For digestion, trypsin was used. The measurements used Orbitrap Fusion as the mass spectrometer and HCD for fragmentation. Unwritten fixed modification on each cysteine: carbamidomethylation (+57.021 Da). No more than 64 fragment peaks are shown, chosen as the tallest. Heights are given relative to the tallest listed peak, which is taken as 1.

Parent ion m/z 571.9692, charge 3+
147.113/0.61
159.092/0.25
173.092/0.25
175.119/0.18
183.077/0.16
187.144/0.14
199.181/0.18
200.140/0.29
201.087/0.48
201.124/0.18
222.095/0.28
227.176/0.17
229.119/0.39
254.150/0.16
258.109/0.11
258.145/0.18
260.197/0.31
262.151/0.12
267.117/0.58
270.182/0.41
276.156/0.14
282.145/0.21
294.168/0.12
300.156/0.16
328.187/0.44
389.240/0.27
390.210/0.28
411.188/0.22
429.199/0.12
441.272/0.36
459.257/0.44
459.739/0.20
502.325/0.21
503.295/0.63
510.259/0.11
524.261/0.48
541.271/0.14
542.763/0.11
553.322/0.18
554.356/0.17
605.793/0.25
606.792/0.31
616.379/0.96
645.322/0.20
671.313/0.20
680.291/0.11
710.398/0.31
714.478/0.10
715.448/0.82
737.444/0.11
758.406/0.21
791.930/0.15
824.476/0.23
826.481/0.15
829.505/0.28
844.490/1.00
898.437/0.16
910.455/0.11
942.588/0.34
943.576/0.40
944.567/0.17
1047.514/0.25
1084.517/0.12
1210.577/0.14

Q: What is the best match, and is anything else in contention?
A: MYHRPNVWQEIIK
How sure: 99%

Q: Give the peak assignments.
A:
147.113: y1
260.197: y2
187.144: y3^2
502.325: y4
710.398: y11^2
791.930: y12^2
898.437: b7
1084.517: b8
542.763: b8^2
606.792: b9^2
671.313: b10^2
267.117: a2
159.092: imm. W
Likely also present: EAVEVLLQSR [z=2] - y1 175.119, b2 201.087, y2 262.151, b3 300.156, y3 390.210, b4 429.199, y4 503.295, y5 616.379, y6 715.448, y7 844.490